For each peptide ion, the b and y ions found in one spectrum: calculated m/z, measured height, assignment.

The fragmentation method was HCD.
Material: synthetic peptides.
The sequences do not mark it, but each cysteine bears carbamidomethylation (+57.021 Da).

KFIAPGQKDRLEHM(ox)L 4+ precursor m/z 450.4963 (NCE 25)
mz[132.102]=6 y1;mz[276.171]=2 b2;mz[279.137]=17 y2;mz[307.687]=1 b6++;mz[353.187]=2 y8+++
mz[381.221]=4 b10+++;mz[389.255]=9 b3;mz[395.873]=1 y9+++;mz[407.716]=4 y6++;mz[416.196]=2 y3
mz[447.231]=55 y11+++;mz[460.292]=19 b4;mz[465.229]=5 y7++;mz[470.910]=26 y12+++;mz[493.277]=5 b9++
mz[507.616]=51 b13+++;mz[508.605]=30 y13+++;mz[529.277]=15 y8++;mz[556.628]=22 b14+++;mz[557.628]=100 y14+++
mz[593.306]=6 y9++;mz[614.366]=2 b6;mz[621.817]=16 y10++;mz[670.343]=49 y11++;mz[705.862]=41 y12++
mz[760.920]=2 b13++;mz[762.404]=3 y13++

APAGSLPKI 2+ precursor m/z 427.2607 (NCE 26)
mz[132.102]=3 y1;mz[169.097]=19 b2;mz[240.134]=5 b3;mz[260.197]=3 y2;mz[297.156]=2 b4
mz[357.250]=18 y3;mz[361.713]=2 b8++;mz[384.188]=1 b5;mz[391.742]=100 y8++;mz[470.334]=2 y4
mz[497.272]=6 b6;mz[557.366]=3 y5;mz[594.325]=1 b7;mz[614.387]=18 y6;mz[685.424]=39 y7
mz[722.420]=2 b8;mz[782.477]=6 y8

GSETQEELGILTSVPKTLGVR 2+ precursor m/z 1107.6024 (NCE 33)
mz[145.061]=2 b2;mz[175.119]=11 y1;mz[274.103]=4 b3;mz[331.209]=11 y3;mz[375.151]=9 b4
mz[444.293]=7 y4;mz[503.210]=6 b5;mz[545.341]=8 y5;mz[585.864]=2 y11++;mz[632.252]=8 b6
mz[670.917]=2 y13++;mz[673.436]=3 y6;mz[727.459]=2 y14++;mz[761.295]=8 b7;mz[770.488]=94 y7
mz[791.980]=2 y15++;mz[869.557]=15 y8;mz[874.379]=7 b8;mz[920.531]=2 y17++;mz[931.400]=11 b9
mz[956.589]=33 y9;mz[971.054]=3 y18++;mz[1044.484]=8 b10;mz[1057.636]=63 y10;mz[1157.568]=3 b11
mz[1170.720]=100 y11;mz[1283.805]=23 y12;mz[1340.826]=100 y13;mz[1453.910]=38 y14;mz[1582.953]=21 y15
mz[1711.995]=10 y16

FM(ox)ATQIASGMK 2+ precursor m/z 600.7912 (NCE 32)
mz[147.113]=23 y1;mz[278.153]=4 y2;mz[295.111]=43 b2;mz[335.175]=9 y3;mz[366.148]=14 b3
mz[422.207]=19 y4;mz[493.244]=28 y5;mz[527.257]=6 y10++;mz[606.328]=18 y6;mz[734.387]=17 y7
mz[835.434]=34 y8;mz[906.471]=100 y9;mz[1053.507]=6 y10

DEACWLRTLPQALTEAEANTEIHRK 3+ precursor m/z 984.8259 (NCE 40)
mz[147.113]=14 y1;mz[245.077]=78 b2;mz[303.214]=24 y2;mz[316.114]=30 b3;mz[392.227]=4 y6++
mz[440.273]=36 y3;mz[466.208]=5 b7++;mz[476.145]=13 b4;mz[484.767]=4 y8++;mz[516.732]=10 b8++
mz[553.357]=37 y4;mz[573.274]=4 b9++;mz[584.807]=4 y10++;mz[662.224]=5 b5;mz[682.399]=19 y5
mz[685.830]=5 b11++;mz[721.348]=18 b12++;mz[775.308]=4 b6;mz[783.447]=24 y6;mz[897.490]=35 y7
mz[931.409]=23 b7;mz[968.527]=56 y8;mz[1032.457]=34 b8;mz[1097.570]=35 y9;mz[1145.541]=100 b9
mz[1168.607]=42 y10;mz[1297.650]=20 y11;mz[1370.652]=8 b11;mz[1398.697]=19 y12;mz[1441.689]=11 b12

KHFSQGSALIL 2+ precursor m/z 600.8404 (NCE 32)
mz[132.102]=7 y1;mz[245.186]=20 y2;mz[266.161]=4 b2;mz[386.690]=3 b7++;mz[422.209]=26 b8++
mz[478.751]=26 b9++;mz[500.262]=1 b4;mz[535.293]=6 b10++;mz[628.320]=3 b5;mz[685.342]=2 b6
mz[772.374]=5 b7;mz[843.411]=47 b8;mz[956.495]=100 b9;mz[1069.579]=9 b10

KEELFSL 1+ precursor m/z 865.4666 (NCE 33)
mz[132.102]=5 y1;mz[219.134]=35 y2;mz[258.145]=77 b2;mz[366.202]=24 y3;mz[387.187]=100 b3
mz[500.271]=99 b4;mz[608.329]=4 y5;mz[647.340]=88 b5;mz[734.372]=33 b6

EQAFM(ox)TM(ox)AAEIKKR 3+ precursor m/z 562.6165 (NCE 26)
mz[175.119]=9 y1;mz[258.108]=17 b2;mz[272.700]=3 y4++;mz[303.214]=4 y2;mz[329.146]=4 b3
mz[337.221]=2 y5++;mz[372.740]=4 y6++;mz[408.259]=8 y7++;mz[431.309]=4 y3;mz[481.776]=14 y8++
mz[532.300]=72 y9++;mz[544.393]=5 y4;mz[605.818]=98 y10++;mz[673.436]=6 y5;mz[679.352]=68 y11++
mz[714.871]=100 y12++;mz[744.473]=4 y6;mz[778.900]=2 y13++;mz[815.510]=6 y7;mz[962.545]=1 y8
mz[1063.593]=2 y9

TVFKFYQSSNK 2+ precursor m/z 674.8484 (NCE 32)
mz[147.113]=17 y1;mz[201.123]=86 b2;mz[261.156]=19 y2;mz[348.192]=27 b3;mz[435.220]=32 y4
mz[476.287]=4 b4;mz[501.256]=26 y8++;mz[563.278]=19 y5;mz[574.790]=56 y9++;mz[623.355]=16 b5
mz[624.325]=7 y10++;mz[726.342]=48 y6;mz[786.419]=5 b6;mz[873.410]=100 y7;mz[914.477]=4 b7
mz[1001.505]=36 y8;mz[1088.541]=1 b9;mz[1148.573]=47 y9;mz[1202.584]=2 b10

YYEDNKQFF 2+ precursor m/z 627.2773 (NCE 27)
mz[166.086]=54 y1;mz[313.155]=44 y2;mz[327.134]=70 b2;mz[441.213]=6 y3;mz[456.177]=12 b3
mz[471.204]=9 b7++;mz[544.738]=9 b8++;mz[545.746]=9 y8++;mz[569.308]=12 y4;mz[571.203]=6 b4
mz[683.351]=17 y5;mz[685.246]=5 b5;mz[798.378]=36 y6;mz[813.341]=16 b6;mz[927.421]=100 y7
mz[941.400]=50 b7;mz[1088.468]=20 b8;mz[1090.484]=29 y8